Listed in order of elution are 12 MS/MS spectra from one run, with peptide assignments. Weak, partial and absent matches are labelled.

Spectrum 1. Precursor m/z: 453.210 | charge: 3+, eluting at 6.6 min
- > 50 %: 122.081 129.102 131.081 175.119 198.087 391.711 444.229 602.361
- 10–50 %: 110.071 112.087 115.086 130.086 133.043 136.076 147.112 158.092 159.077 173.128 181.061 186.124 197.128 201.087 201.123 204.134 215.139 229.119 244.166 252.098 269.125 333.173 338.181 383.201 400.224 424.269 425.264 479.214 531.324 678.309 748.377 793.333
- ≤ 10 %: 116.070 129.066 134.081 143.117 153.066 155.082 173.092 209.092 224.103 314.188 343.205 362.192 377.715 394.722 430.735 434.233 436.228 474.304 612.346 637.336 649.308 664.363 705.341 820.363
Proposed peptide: SAELHQQC[Carbamidomethyl]AEGK (fairly high, 90%)
Fragment annotation: {"110.07": "immonium H", "129.10": "y1-H2O", "130.09": "y1-NH3", "131.08": "a2", "133.04": "immonium C(cam)", "147.11": "y1", "159.08": "b2", "186.12": "y2-H2O", "204.13": "y2", "333.17": "y3", "479.21": "y8++", "820.36": "y7"}

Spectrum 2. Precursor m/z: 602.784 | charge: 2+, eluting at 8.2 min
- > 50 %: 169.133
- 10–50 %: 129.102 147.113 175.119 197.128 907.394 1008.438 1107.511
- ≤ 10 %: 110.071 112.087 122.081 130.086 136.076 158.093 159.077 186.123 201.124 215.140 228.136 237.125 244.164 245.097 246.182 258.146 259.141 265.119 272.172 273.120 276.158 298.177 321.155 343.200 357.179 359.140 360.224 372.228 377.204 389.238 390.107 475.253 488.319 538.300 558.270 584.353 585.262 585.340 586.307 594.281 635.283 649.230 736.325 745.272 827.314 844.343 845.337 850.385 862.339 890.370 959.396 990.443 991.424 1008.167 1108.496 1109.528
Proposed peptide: PVTGNTC[Carbamidomethyl]DNVK (high, 99%)
Fragment annotation: {"129.10": "y1-H2O", "130.09": "y1-NH3", "147.11": "y1", "159.08": "TG internal", "169.13": "a2", "197.13": "b2", "201.12": "VT internal", "246.18": "y2", "258.15": "VTG internal", "273.12": "TGN internal", "298.18": "b3", "343.20": "y3-NH3", "360.22": "y3", "390.11": "C[Carbamidomethyl]DN internal", "475.25": "y4", "635.28": "y5", "736.33": "y6", "845.34": "b8", "890.37": "y8-NH3", "907.39": "y8", "959.40": "b9", "990.44": "y9-H2O", "991.42": "y9-NH3", "1008.44": "y9", "1107.51": "y10"}

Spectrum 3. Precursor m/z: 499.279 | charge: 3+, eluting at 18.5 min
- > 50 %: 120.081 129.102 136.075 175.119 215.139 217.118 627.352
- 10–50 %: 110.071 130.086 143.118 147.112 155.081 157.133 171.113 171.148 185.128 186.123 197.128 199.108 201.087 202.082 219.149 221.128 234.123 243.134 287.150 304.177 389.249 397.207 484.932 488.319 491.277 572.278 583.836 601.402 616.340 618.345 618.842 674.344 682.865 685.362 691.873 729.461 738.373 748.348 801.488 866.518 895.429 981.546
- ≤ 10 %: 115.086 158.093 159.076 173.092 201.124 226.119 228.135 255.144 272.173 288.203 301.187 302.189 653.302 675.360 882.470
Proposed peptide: LESGKDHQIVTLR (high, 99%)
Fragment annotation: {"110.07": "immonium H", "158.09": "y1-NH3", "175.12": "y1", "186.12": "y3-H2O++", "201.12": "VT internal", "215.14": "a2", "243.13": "b2", "288.20": "y2", "389.25": "y3", "488.32": "y4", "491.28": "y8++", "583.84": "y10++", "601.40": "y5", "618.35": "y11-H2O++", "618.84": "y11-NH3++", "627.35": "y11++", "682.87": "y12-H2O++", "691.87": "y12++", "729.46": "y6", "866.52": "y7", "895.43": "b8", "981.55": "y8"}

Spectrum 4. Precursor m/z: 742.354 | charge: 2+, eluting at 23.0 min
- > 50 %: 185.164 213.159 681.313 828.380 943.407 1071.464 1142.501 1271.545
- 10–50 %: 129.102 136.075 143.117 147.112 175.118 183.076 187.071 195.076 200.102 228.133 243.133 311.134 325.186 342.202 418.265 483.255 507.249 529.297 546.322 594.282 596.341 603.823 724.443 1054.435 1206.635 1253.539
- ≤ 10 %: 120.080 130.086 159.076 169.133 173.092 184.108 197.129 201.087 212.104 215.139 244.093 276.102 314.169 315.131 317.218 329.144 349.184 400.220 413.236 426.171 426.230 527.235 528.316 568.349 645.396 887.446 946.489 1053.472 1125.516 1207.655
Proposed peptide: VLEAQDFSSGTSSR (high, 99%)
Fragment annotation: {"120.08": "immonium F", "159.08": "GT internal", "173.09": "EA-CO internal", "175.12": "y1", "183.08": "EA-H2O internal", "185.16": "a2", "200.10": "AQ internal", "201.09": "EA internal", "213.16": "b2", "215.14": "LE-CO internal", "243.13": "LE internal", "244.09": "QD internal", "311.13": "EAQ-H2O internal", "314.17": "LEA internal", "315.13": "AQD internal", "329.14": "EAQ internal", "342.20": "b3", "349.18": "y3", "413.24": "b4", "507.25": "y5", "527.24": "y10-H2O++", "594.28": "y6", "681.31": "y7", "828.38": "y8", "943.41": "y9", "1054.44": "y10-NH3", "1071.46": "y10", "1142.50": "y11", "1253.54": "y12-H2O", "1271.55": "y12"}

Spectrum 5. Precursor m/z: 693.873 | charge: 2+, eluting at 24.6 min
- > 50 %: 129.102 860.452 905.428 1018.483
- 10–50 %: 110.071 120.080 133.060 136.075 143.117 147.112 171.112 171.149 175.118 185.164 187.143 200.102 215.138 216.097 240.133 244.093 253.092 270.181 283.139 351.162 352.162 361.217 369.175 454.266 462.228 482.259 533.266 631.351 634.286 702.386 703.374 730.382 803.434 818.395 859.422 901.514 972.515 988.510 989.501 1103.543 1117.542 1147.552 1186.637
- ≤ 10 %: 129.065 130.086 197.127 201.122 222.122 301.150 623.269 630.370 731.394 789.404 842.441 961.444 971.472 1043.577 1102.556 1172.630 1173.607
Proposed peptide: LGLN[Deamidated]QGTAGNVSVR (fairly high, 90%)
Fragment annotation: {"143.12": "a2", "171.11": "b2", "175.12": "y1", "283.14": "NVS-H2O internal", "301.15": "NVS internal", "361.22": "y3", "631.35": "y6", "702.39": "y7", "803.43": "y8", "842.44": "y9-H2O", "860.45": "y9", "988.51": "y10", "1103.54": "y11"}

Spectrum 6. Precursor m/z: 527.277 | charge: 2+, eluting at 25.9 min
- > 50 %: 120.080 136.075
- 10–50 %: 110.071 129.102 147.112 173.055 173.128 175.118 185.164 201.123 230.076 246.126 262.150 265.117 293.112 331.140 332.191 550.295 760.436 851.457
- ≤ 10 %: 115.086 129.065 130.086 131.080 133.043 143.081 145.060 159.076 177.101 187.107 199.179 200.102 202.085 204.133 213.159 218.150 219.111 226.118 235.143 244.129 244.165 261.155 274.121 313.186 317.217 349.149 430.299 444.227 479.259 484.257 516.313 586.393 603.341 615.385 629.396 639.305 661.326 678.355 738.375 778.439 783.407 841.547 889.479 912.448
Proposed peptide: YEMAQIVAK at M+1 (high, 99%)
Fragment annotation: {"129.10": "y1-H2O", "130.09": "y1-NH3", "136.08": "immonium Y", "147.11": "y1", "201.12": "y2-NH3", "218.15": "y2", "265.12": "a2", "293.11": "b2", "313.19": "AQI internal", "317.22": "y3", "331.14": "MAQ internal", "430.30": "y4", "444.23": "MAQI internal", "629.40": "y6", "760.44": "y7", "889.48": "y8"}

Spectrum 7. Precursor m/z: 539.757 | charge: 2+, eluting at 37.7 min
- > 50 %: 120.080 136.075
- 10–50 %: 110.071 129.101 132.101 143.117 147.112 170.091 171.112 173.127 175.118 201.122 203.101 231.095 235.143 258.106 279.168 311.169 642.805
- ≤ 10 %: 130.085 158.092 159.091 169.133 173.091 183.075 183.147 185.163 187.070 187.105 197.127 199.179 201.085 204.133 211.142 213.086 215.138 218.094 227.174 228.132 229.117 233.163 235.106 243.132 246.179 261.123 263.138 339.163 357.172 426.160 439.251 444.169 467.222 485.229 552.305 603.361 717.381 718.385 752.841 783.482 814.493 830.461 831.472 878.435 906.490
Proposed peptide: EAGVQEADFL (fairly high, 85%)
Fragment annotation: {"120.08": "immonium F", "132.10": "y1", "173.09": "a2", "183.08": "b2-H2O", "201.09": "b2", "228.13": "AGV internal", "258.11": "b3", "279.17": "y2", "339.16": "b4-H2O", "357.17": "b4", "444.17": "QEAD internal", "467.22": "b5-H2O", "485.23": "b5"}

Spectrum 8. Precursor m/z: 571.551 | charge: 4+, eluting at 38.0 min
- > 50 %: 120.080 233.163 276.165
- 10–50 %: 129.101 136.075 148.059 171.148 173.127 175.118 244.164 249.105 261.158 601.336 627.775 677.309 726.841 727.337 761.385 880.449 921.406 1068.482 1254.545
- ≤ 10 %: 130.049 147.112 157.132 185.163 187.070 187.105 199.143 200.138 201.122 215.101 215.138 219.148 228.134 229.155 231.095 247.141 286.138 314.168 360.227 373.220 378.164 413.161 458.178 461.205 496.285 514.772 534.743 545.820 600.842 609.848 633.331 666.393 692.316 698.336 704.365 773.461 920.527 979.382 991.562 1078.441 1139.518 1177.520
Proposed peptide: TVETDGYNAIQVAFGSKKPTR at M+1 (high, 98%)
Fragment annotation: {"120.08": "immonium F", "136.08": "immonium Y", "173.13": "a2", "175.12": "y1", "201.12": "b2", "276.17": "y2", "373.22": "y3", "496.29": "y9++", "545.82": "y10++", "600.84": "y11-H2O++", "601.34": "y11-NH3++", "609.85": "y11++", "666.39": "y12++", "773.46": "y7", "920.53": "y8", "991.56": "y9"}

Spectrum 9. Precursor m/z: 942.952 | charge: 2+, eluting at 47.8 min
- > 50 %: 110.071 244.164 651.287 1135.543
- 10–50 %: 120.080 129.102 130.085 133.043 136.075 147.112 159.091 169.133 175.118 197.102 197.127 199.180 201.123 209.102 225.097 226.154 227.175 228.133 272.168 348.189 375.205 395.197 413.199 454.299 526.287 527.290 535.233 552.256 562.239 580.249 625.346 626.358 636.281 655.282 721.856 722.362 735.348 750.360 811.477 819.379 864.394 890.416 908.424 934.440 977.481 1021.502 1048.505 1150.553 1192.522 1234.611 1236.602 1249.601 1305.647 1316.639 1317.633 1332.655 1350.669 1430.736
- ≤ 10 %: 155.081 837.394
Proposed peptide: C[Pyro-carbamidomethyl]IVSHAVSAIEVTC[Carbamidomethyl]MPK (medium, 70%)
Fragment annotation: {"110.07": "immonium H", "129.10": "y1-H2O", "130.09": "y1-NH3", "133.04": "immonium C(cam)", "147.11": "y1", "197.10": "SH-CO internal", "201.12": "VT internal", "209.10": "HA internal", "225.10": "SH internal", "226.15": "y2-H2O", "244.16": "y2", "375.21": "y3", "535.23": "y4", "552.26": "a5", "562.24": "b5-H2O", "580.25": "b5", "636.28": "y5", "651.29": "b6", "721.86": "y13++", "722.36": "a7", "735.35": "y6", "750.36": "b7", "819.38": "b8-H2O", "837.39": "b8", "864.39": "y7", "890.42": "b9-H2O", "908.42": "b9", "934.44": "precursor-NH3++", "977.48": "y8", "1021.50": "b10", "1048.51": "y9", "1135.54": "y10", "1150.55": "b11", "1234.61": "y11", "1249.60": "b12", "1305.65": "y12", "1332.66": "b13-H2O", "1350.67": "b13"}

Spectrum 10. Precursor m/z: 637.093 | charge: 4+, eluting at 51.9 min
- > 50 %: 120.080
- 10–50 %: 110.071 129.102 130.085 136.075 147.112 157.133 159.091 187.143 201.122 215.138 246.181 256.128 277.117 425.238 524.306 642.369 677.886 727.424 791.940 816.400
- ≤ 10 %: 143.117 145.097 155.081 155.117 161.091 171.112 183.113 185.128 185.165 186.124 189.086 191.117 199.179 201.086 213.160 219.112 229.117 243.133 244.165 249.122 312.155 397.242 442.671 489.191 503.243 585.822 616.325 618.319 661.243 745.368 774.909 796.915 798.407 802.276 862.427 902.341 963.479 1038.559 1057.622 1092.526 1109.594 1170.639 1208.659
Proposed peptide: SGKSE[Methyl]LEAFEVALENVRPTVEVK (low, 60%); else SGK[Methyl]SELEAFEVALENVRPTVEVK (very low, 25%)
Fragment annotation (first sequence): {"120.08": "immonium F", "129.10": "y1-H2O", "130.09": "y1-NH3", "143.12": "VA-CO internal", "147.11": "y1", "157.13": "AL-CO internal", "171.11": "VA internal", "183.11": "TV-H2O internal", "185.13": "AL internal", "186.12": "GK internal", "191.12": "AF-CO internal", "201.09": "EA internal", "201.12": "TV internal", "215.14": "LE-CO internal", "219.11": "AF internal", "229.12": "EV internal", "243.13": "LE internal", "246.18": "y2", "249.12": "FE-CO internal", "256.13": "b3-NH3", "277.12": "FE internal", "503.24": "b5", "585.82": "y10++", "616.33": "b6", "642.37": "y11++", "677.89": "y12++", "727.42": "y13++", "745.37": "b7", "791.94": "y14++", "798.41": "b8-H2O", "816.40": "b8", "963.48": "b9", "1092.53": "b10", "1170.64": "y10"}

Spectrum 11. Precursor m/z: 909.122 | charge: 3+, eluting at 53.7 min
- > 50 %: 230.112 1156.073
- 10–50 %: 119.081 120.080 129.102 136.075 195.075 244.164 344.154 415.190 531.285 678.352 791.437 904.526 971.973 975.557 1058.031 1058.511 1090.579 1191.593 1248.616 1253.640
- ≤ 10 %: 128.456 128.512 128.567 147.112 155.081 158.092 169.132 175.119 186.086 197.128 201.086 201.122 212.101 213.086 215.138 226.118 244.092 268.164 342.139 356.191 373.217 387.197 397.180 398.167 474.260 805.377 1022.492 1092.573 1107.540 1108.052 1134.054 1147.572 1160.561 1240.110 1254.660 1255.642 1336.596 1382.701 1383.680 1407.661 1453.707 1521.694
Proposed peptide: TQNAPVATPQELAEYDAIIFGTPTR + a sodium ion in place of a proton (+21.982 Da) (site open) (fairly high, 90%)
Fragment annotation: {"120.08": "immonium F", "136.08": "immonium Y", "158.09": "y1-NH3", "169.13": "PV-CO internal", "175.12": "y1", "186.09": "NA internal", "197.13": "PV internal", "201.09": "AE internal", "212.10": "b2-H2O", "213.09": "b2-NH3", "226.12": "PQ internal", "230.11": "b2", "268.16": "APV internal", "344.15": "b3", "356.19": "y3-NH3", "373.22": "y3", "387.20": "a4", "397.18": "b4-H2O", "398.17": "b4-NH3", "415.19": "b4", "474.26": "y4", "531.29": "y5", "678.35": "y6", "791.44": "y7", "904.53": "y8", "971.97": "y17++", "975.56": "y9", "1022.49": "y18++", "1090.58": "y10", "1107.54": "y20++", "1147.57": "y21-NH3++", "1156.07": "y21++", "1191.59": "y22++", "1240.11": "y23-NH3++", "1248.62": "y23++", "1253.64": "y11", "1382.70": "y12", "1453.71": "y13"}

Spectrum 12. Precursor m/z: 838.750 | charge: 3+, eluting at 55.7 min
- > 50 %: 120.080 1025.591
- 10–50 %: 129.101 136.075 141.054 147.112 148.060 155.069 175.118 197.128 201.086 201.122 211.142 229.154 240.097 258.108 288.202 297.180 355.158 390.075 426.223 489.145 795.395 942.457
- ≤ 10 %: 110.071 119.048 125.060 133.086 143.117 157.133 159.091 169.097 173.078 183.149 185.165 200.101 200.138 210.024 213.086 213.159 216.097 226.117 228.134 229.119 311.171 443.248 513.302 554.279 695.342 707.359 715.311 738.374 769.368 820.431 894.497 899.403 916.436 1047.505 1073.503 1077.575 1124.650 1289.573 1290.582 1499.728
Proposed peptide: N[Deamidated]GAQVINAFVPLSEMFGYATDLR (medium, 70%); else NGAQVIN[Deamidated]AFVPLSEMFGYATDLR (very low, 10%)
Fragment annotation (first sequence): {"120.08": "immonium F", "136.08": "immonium Y", "175.12": "y1", "216.10": "a3", "288.20": "y2", "738.37": "y6", "795.40": "y7", "942.46": "y8", "1073.50": "y9", "1289.57": "y11", "1290.58": "y11 iso1"}

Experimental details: Protease: trypsin. Acquisition details: instrument Orbitrap Exploris 480, fragmentation HCD.